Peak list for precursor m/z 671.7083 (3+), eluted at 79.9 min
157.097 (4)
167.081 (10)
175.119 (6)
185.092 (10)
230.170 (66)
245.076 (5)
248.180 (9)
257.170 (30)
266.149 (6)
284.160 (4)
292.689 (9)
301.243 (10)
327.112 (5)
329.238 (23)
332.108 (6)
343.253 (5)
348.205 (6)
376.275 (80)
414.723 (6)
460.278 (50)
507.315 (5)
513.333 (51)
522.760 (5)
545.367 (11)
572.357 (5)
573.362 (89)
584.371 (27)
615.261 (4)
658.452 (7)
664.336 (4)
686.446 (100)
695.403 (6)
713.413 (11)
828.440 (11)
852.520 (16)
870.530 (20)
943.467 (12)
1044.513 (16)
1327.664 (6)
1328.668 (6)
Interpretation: (tmt)-VMILPSVTDDEAHK(tmt) [99%]
Mods: a TMT 6/10/11-plex tag on the N-terminus and a TMT 6/10/11-plex tag on K14
Theoretical neutral mass: 2012.1018 Da
Bonds covered: 12 of 13
Protein match: 1-Cys peroxiredoxin (Dmel\CG12896, A1Z893)
Fragment annotation: 157.097 int PS-CO, 167.081 int PS-H2O, 185.092 int PS, 230.170 intact tag, 245.076 int DE, 257.170 y2^2, 266.149 int PSV-H2O, 284.160 int PSV, 292.689 y3^2, 301.243 a1, 329.238 b1, 332.108 int TDD, 348.205 y4-H2O^2, 376.275 y1, 414.723 y5^2, 460.278 b2, 513.333 y2, 522.760 y7^2, 545.367 a3, 573.362 b3, 584.371 y3, 615.261 int PSVTDD, 658.452 a4, 664.336 y10^2, 686.446 b4, 695.403 y4-H2O, 713.413 y4, 828.440 y5, 852.520 b6-H2O, 870.530 b6, 943.467 y6, 1044.513 y7, 1327.664 y10, 1328.668 y10+i

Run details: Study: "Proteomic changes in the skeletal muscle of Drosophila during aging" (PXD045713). Organism(s): Drosophila melanogaster. Sample details: run type: fraction series; strain: w1118; material: thorax (skeletal muscle), male; mixed conditions: age 1 week and 8 weeks; fraction: 1. The protein sample was treated with trypsin for digestion. Run on Orbitrap Fusion, fragmented with HCD.